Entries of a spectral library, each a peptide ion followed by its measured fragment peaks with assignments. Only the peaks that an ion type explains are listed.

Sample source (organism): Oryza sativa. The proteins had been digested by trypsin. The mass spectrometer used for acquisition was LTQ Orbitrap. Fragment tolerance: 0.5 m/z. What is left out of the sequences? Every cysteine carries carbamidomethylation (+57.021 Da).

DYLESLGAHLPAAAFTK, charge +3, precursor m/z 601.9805
251.14	101	a2
278.98	72	b2
542.41	91	y11^2
563.62	23	y16^3
634.45	28	b12^2
642.36	99	y13^2
706.97	306	y14^2
754.57	36	y15-H2O^2
763.67	999	y15^2
820.29	23	b16-H2O^2
Conf.: 0.99